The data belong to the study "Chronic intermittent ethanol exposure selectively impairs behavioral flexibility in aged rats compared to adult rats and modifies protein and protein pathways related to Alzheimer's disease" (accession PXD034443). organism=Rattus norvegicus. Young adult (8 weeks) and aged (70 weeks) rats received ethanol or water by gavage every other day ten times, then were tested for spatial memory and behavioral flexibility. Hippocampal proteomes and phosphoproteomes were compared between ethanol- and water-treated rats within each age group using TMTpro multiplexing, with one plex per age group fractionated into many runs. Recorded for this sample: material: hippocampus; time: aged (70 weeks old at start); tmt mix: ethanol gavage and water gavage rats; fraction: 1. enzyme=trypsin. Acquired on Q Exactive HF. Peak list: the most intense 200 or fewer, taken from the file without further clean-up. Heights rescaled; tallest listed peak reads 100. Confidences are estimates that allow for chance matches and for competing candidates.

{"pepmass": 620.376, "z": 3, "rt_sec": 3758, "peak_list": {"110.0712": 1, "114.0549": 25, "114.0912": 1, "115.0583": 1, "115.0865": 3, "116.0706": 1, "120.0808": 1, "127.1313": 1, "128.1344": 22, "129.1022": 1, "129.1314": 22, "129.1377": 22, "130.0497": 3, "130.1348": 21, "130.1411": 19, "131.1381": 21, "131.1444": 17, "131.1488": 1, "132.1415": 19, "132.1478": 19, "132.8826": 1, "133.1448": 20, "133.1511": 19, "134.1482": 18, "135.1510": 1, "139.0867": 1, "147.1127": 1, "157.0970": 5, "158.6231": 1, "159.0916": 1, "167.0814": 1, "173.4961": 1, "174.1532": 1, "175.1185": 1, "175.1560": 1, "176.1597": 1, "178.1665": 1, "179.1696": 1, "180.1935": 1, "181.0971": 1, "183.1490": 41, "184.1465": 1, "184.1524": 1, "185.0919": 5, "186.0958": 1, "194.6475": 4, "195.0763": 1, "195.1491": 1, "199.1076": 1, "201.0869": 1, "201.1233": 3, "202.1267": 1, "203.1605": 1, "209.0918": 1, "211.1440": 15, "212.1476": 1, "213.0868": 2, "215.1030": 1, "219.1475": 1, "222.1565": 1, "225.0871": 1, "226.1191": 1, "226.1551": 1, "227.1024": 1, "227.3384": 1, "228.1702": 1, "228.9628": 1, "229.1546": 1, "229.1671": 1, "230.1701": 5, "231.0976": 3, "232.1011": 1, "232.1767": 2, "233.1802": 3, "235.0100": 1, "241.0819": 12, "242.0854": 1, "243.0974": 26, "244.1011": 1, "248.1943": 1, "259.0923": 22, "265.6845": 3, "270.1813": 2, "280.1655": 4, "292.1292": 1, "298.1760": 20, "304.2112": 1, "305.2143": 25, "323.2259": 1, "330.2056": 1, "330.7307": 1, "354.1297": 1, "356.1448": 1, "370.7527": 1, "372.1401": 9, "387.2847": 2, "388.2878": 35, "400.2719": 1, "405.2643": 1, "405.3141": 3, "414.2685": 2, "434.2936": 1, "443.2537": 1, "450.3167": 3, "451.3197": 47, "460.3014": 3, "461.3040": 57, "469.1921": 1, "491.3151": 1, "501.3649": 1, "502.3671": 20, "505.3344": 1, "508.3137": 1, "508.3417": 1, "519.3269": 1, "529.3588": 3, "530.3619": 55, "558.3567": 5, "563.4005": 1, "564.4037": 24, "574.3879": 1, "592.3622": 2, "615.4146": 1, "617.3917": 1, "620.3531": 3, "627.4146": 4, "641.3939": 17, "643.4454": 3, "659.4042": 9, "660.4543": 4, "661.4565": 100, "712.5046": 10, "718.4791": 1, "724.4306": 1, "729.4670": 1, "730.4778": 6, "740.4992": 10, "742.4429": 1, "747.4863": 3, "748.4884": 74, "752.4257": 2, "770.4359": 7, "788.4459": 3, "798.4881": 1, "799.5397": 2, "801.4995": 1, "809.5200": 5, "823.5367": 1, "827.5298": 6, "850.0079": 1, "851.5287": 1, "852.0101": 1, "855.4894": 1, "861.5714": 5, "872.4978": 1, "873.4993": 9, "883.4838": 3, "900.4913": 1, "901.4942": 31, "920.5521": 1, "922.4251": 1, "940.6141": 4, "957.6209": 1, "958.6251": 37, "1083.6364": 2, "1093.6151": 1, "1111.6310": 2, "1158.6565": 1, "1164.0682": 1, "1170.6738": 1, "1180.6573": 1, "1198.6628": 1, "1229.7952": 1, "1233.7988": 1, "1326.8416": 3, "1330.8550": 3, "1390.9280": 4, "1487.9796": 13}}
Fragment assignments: 451.3197 -> y1 +K(+304.21) | 564.4037 -> y2 +L | 661.4565 -> y3 +P | 748.4884 -> y4 +S | 861.5714 -> y5 +I | 958.6251 -> y6 +P | 1390.9280 -> y7 +K(+304.21) | 1487.9796 -> y8 +P | 114.0549 -> b1 +(+42.01)-A | 243.0974 -> b2 +E | 372.1401 -> b3 +E | 469.1921 -> b4 +P | 901.4942 -> b5 +K(+304.21) | 1111.6310 -> b7 +PI | 1198.6628 -> b8 +S | 434.2936 -> y1-NH3 | 643.4454 -> y3-H2O | 730.4778 -> y4-H2O | 940.6141 -> y6-H2O | 225.0871 -> b2-H2O | 354.1297 -> b3-H2O | 883.4838 -> b5-H2O | 1093.6151 -> b7-H2O | 1180.6573 -> b8-H2O | 215.1030 -> a2 | 873.4993 -> a5 | 1083.6364 -> a7 | 1170.6738 -> a8 | 157.0970 -> int(SP-CO) | 167.0814 -> int(SP-H2O) | 183.1490 -> int(PI-CO) | 185.0919 -> int(SP) | 199.1076 -> int(EP-CO) | 201.1233 -> int(IS) | 209.0918 -> int(EP-H2O) | 211.1440 -> int(PI) | 227.1024 -> int(EP) | 231.0976 -> int(EE-CO) | 241.0819 -> int(EE-H2O) | 259.0923 -> int(EE) | 280.1655 -> int(PIS-H2O) | 298.1760 -> int(PIS) | 356.1448 -> int(EEP) | 502.3671 -> int(PK(+304.21)-CO) | 508.3137 -> int(PISPL) | 530.3619 -> int(PK(+304.21)) | 627.4146 -> int(PK(+304.21)P) | 641.3939 -> int(EPK(+304.21)-H2O) | 659.4042 -> int(EPK(+304.21)) | 740.4992 -> int(PK(+304.21)PI) | 788.4459 -> int(EEPK(+304.21)) | 827.5298 -> int(PK(+304.21)PIS) | 305.2143 -> intact tag | 127.1313 -> reporter | 128.1344 -> reporter | 129.1314 -> reporter | 129.1377 -> reporter | 130.1348 -> reporter | 130.1411 -> reporter | 131.1381 -> reporter | 131.1444 -> reporter | 131.1488 -> reporter | 132.1415 -> reporter | 132.1478 -> reporter | 133.1448 -> reporter | 133.1511 -> reporter | 134.1482 -> reporter | 135.1510 -> reporter | 115.0583 -> b1 isotope | 184.1524 -> int(PI-CO) isotope | 186.0958 -> int(SP) isotope | 202.1267 -> int(IS) isotope | 212.1476 -> int(PI) isotope | 232.1011 -> int(EE-CO) isotope | 242.0854 -> int(EE-H2O) isotope | 244.1011 -> b2 isotope
Candidate peptides:
  (+42.01)-AEEPK(+304.21)PISPLK(+304.21) (secure, 99%)
Share of listed intensity explained: 81%; Backbone bonds with an ion: 10 of 10; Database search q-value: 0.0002; Organism: Rattus norvegicus; Neutral mass: 1858.106 Da